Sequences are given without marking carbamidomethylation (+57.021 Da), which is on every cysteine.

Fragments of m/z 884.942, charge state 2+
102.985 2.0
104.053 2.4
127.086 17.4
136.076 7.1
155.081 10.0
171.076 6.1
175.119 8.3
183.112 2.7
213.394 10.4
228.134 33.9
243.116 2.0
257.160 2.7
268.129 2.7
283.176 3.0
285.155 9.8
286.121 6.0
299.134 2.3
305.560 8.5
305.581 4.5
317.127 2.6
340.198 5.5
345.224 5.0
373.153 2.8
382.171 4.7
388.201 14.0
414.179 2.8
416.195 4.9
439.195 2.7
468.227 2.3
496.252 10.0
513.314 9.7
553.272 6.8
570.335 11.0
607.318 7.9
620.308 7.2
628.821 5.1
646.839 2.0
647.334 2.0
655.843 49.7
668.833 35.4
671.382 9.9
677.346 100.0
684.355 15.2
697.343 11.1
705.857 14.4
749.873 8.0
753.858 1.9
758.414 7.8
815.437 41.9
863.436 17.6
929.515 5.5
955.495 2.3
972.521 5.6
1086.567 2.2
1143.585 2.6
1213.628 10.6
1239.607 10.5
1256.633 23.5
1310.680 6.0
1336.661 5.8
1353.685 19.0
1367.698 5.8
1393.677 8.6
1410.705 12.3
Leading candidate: AGVMGPP[+15.9949]GNR[+0.9840]GSTGPAGIR
Estimated confidence: 0.90
Molecular formula: C72H121N25O25S; Matched intensity: 67%; Protein: Collagen alpha-2(I) chain (Col1a2, Q01149); Protein's organism: Mus musculus; Measured neutral mass: 1767.869 Da
Matched peaks: M immonium at 104.053; int. GP-CO at 127.086; int. GP at 155.081; int. P[+15.9949]G at 171.076; y1 at 175.119; b3 at 228.134; int. GPP[+15.9949] at 268.129; int. MGP at 286.121; y3 at 345.224; int. PP[+15.9949]GN at 382.171; a5 at 388.201; b5 at 416.195; y5 at 513.314; y6 at 570.335; y13-NH3^2+ at 620.308; y13^2+ at 628.821; y14-NH3^2+ at 668.833; y7 at 671.382; y14^2+ at 677.346; y15-NH3^2+ at 697.343; y15^2+ at 705.857; y8 at 758.414; y9 at 815.437; y10-NH3 at 955.495; y10 at 972.521; y11 at 1086.567; y12 at 1143.585; y13-NH3 at 1239.607; y13 at 1256.633; y14-NH3 at 1336.661; y14 at 1353.685; y15-NH3 at 1393.677; y15 at 1410.705

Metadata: The sample was sourced from Mus musculus. Sample details: treatment: pulsed SILAC heavy lysine diet. The digest was prepared with trypsin. The method of fragmentation was HCD.